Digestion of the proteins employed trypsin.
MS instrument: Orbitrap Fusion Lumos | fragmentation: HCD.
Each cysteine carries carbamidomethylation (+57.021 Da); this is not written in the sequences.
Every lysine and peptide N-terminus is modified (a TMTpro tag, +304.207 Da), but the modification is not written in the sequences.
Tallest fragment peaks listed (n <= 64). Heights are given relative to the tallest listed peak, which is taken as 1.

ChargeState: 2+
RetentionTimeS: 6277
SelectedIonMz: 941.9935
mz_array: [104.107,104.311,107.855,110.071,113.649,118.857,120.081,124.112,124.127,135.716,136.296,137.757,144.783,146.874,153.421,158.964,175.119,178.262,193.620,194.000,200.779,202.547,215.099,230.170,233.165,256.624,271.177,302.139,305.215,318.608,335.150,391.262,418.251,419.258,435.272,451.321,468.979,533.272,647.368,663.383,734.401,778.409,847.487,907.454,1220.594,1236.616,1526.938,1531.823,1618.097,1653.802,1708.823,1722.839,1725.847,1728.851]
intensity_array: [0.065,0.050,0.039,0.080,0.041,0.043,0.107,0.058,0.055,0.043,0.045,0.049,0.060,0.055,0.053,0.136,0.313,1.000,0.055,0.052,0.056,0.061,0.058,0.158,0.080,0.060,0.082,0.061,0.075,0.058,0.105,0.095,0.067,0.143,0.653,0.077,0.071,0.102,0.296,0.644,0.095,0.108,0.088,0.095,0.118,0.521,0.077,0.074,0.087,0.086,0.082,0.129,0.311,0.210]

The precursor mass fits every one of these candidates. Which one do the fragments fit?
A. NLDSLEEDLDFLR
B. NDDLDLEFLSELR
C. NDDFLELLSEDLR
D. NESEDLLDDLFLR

It's A: NLDSLEEDLDFLR.

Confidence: 99%
Marked peaks:
ion	m/z
imm(F)	120.081
y1	175.119
y2-NH3	271.177
whole tag	305.215
a1	391.262
b1	419.258
y3	435.272
y4-NH3	533.272
b3	647.368
y5	663.383
b4	734.401
y6	778.409
b5	847.487
y7	907.454
b8	1220.594
y10	1236.616